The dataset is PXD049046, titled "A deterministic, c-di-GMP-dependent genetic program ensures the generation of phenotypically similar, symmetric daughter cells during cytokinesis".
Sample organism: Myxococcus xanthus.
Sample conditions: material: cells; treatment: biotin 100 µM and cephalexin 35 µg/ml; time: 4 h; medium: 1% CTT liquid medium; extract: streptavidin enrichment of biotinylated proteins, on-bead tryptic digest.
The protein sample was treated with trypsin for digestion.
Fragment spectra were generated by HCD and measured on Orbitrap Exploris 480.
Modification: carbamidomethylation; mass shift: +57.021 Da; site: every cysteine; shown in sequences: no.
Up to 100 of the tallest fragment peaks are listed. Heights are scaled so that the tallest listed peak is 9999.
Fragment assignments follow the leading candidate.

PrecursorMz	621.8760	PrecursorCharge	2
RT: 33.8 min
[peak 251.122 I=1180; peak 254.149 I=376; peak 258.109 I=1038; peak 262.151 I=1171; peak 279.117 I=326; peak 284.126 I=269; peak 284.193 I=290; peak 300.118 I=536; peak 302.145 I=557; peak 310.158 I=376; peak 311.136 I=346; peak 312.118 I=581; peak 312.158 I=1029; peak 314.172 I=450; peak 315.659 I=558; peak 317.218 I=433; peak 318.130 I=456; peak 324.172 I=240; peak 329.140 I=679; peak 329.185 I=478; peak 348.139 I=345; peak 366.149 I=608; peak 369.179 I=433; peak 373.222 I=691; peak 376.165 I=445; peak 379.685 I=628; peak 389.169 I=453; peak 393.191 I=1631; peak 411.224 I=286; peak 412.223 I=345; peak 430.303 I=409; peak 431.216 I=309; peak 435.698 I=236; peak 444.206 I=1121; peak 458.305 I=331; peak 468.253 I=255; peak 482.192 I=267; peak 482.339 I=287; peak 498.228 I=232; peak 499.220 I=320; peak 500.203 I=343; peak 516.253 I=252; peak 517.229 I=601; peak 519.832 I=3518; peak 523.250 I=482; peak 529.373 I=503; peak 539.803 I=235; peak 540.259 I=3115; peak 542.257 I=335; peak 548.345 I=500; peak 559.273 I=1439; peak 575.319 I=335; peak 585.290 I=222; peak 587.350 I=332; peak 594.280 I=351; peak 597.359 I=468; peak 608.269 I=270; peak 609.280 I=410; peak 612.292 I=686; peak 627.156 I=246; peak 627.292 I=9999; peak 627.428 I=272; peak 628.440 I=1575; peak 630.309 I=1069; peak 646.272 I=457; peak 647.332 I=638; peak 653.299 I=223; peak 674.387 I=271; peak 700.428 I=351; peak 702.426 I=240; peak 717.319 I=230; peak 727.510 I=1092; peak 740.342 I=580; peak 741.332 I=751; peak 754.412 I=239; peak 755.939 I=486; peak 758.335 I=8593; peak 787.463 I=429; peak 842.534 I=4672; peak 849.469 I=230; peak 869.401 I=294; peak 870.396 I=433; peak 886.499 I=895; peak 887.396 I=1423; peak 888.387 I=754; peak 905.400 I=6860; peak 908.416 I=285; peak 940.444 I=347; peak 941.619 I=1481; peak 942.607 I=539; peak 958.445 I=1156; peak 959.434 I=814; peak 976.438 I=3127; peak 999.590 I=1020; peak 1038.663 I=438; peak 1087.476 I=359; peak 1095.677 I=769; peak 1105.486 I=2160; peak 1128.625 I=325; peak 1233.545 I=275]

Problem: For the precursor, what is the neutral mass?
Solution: It comes to 1241.737 Da, via (m/z − 1.00728) × 2.

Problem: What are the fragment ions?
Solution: 317.218 y3, 430.303 y4, 529.373 y5, 628.440 y6, 727.510 y7, 842.534 y8, 1038.663 y10, 519.832 y10²⁺, 1095.677 y11, 548.345 y11²⁺, 516.253 b5

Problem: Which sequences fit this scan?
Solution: FGPVDVVVLAVK
Assignment confidence: very high
Likely interfering peptide: LQSTEAQEAFMSFMSR (3+, m/z 621.62): 262.151 y2, 329.185 b3, 393.191 y3, 540.259 y4, 559.273 b5, 627.292 y5, 630.309 b6, 758.335 y6, 905.400 y7, 958.445 b9, 976.438 y8, 1105.486 y9, 1233.545 y10